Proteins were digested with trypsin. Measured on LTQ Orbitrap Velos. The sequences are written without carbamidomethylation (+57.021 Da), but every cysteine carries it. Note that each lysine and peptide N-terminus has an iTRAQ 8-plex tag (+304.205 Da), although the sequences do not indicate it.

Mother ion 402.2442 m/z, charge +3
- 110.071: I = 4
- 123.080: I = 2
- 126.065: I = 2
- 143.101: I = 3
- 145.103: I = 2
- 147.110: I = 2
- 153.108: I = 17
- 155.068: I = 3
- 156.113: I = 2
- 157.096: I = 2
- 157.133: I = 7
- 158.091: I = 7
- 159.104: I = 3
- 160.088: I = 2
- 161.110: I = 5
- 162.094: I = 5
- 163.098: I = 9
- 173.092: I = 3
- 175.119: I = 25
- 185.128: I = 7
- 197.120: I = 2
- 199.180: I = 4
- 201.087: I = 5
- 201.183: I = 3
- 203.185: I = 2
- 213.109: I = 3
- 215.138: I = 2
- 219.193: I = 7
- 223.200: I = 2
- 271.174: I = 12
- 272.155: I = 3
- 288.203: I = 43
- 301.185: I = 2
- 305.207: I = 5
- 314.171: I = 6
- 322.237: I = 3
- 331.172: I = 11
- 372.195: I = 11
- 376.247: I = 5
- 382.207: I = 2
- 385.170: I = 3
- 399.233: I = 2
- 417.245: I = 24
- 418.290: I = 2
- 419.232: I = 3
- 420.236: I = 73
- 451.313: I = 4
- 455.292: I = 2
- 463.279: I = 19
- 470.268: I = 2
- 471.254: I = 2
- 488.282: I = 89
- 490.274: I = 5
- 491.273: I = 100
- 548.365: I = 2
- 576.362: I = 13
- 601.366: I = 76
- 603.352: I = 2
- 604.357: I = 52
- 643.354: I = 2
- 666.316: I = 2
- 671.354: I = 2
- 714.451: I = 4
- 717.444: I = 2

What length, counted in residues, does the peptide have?
Length: 8 residues.

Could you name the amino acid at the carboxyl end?
Arginine [R].

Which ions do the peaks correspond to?
175.119 is y1; 288.203 is y2; 417.245 is y3; 488.282 is y4; 601.366 is y5; 301.185 is y5++; 714.451 is y6; 420.236 is b1; 491.273 is b2; 604.357 is b3; 717.444 is b4; 158.091 is y1-NH3; 271.174 is y2-NH3; 399.233 is y3-H2O; 470.268 is y4-H2O; 471.254 is y4-NH3; 463.279 is a2; 576.362 is a3; 157.133 is int AL-CO; 173.092 is int AE-CO; 185.128 is int AL; 201.087 is int AE; 314.171 is int LAE

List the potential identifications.
DALLAEIR
Est. probability: 0.99

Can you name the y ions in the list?
y1, y2, y3, y4, y5 and y6.

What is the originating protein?
eIF3a PCI domain-containing protein (PTTT1_LOCUS14259, A0A8J9S3E1), residues 172 to 179.